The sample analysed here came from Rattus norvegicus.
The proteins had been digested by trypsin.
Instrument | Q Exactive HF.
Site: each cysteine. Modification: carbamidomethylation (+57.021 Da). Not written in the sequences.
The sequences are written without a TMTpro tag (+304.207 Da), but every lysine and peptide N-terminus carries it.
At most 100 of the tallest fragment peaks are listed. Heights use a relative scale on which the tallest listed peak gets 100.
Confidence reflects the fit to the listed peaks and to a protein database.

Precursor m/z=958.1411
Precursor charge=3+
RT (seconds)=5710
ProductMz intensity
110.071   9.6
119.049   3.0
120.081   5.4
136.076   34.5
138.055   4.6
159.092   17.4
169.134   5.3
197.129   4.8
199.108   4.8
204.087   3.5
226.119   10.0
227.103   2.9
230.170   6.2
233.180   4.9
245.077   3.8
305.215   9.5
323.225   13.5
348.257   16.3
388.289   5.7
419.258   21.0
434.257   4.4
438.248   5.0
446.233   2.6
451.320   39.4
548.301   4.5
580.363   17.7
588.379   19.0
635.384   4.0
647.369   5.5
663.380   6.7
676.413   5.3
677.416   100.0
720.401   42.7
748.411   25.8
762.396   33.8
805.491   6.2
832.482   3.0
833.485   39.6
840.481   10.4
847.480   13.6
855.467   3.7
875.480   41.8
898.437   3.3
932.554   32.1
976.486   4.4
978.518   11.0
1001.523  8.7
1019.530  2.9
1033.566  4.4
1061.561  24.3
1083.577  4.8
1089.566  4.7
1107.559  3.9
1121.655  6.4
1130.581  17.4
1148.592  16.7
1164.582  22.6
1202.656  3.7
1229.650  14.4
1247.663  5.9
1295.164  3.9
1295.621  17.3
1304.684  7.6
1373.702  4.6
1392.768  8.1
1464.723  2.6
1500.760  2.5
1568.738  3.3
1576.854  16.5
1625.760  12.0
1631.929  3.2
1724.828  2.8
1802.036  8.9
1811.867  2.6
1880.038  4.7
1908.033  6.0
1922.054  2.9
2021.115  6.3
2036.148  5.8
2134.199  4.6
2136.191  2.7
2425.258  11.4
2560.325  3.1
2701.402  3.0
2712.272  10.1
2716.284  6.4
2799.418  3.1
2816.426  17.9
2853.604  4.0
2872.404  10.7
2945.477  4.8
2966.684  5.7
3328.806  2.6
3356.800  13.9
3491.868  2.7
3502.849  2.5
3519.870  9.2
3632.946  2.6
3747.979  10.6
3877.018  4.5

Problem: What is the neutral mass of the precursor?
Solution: Computed: 2871.401 Da. Method: (m/z − 1.00728) × 3.

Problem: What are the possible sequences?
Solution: ENVDLWSVGCIMGEMVCHK
Confidence: 0.99

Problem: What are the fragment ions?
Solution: 451.320 -> y_1 | 588.379 -> y_2 | 748.411 -> y_3 | 847.480 -> y_4 | 978.518 -> y_5 | 1107.559 -> y_6 | 1164.582 -> y_7 | 1295.621 -> y_8 | 1568.738 -> y_10 | 1625.760 -> y_11 | 1724.828 -> y_12 | 1811.867 -> y_13 | 434.257 -> b_1 | 548.301 -> b_2 | 647.369 -> b_3 | 762.396 -> b_4 | 875.480 -> b_5 | 1061.561 -> b_6 | 1148.592 -> b_7 | 1247.663 -> b_8 | 1304.684 -> b_9 | 1464.723 -> b_10 | 1130.581 -> b_7-H2O | 1229.650 -> b_8-H2O | 1033.566 -> a_6 | 2872.404 -> parent | 110.071 -> imm(H) | 159.092 -> imm(W) | 305.215 -> tag ion

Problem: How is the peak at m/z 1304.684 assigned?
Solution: The identity of the m/z 1304.684 peak is b_9: the first 9 residues (ENVDLWSVG), charge 1+.

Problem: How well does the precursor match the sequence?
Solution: Calculated m/z 958.1418 implies an error of -0.8 ppm.